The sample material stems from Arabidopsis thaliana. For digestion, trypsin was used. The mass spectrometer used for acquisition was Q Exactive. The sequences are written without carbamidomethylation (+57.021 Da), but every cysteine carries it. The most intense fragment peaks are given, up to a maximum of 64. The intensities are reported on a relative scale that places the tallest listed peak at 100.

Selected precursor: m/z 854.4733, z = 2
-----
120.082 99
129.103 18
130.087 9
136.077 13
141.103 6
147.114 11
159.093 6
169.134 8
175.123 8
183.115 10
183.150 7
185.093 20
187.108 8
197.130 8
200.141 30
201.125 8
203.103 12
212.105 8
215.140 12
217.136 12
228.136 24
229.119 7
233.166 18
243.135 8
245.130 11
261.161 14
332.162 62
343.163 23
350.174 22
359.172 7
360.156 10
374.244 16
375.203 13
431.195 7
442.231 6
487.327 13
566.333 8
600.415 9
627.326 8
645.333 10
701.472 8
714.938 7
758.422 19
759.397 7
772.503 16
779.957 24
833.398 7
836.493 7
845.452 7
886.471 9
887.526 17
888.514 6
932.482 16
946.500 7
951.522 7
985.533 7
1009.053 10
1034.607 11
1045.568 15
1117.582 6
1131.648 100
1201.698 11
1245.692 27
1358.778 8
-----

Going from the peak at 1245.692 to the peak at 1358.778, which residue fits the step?
Here the gap is 113.086, a match for leucine or isoleucine (L/I) with its residue mass of 113.084.

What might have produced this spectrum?
TTFLNPFDATLLGAVK (prob. 99%)

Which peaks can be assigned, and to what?
120.082 Imm-F, 129.103 y1-H2O, 130.087 y1-NH3, 147.114 y1, 185.093 b2-H2O, 197.130 internal TL-H2O, 200.141 internal LN-CO, 203.103 b2, 212.105 internal NP, 215.140 internal TL, 217.136 internal PF-CO, 228.136 internal LN, 233.166 internal FL-CO, 245.130 internal PF, 261.161 internal FL, 332.162 b3-H2O, 350.174 b3, 359.172 internal NPF, 360.156 internal PFD, 374.244 y4, 375.203 internal FLN, 431.195 internal PFDA, 487.327 y5, 566.333 y11++, 600.415 y6, 645.333 internal PFDATL, 772.503 y8, 887.526 y9, 1034.607 y10, 1131.648 y11, 1245.692 y12, 1358.778 y13

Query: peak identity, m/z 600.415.
Identity of m/z 600.415: y6 - the last 6 residues (LLGAVK), charge 1+.

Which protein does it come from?
Subtilisin-like protease SBT2.5 (SBT2.5, O64481), residues 316 to 331 (shared; other genes: 4).

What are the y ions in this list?
y1, y4, y5, y6, y8, y9, y10, y11, y12 and y13.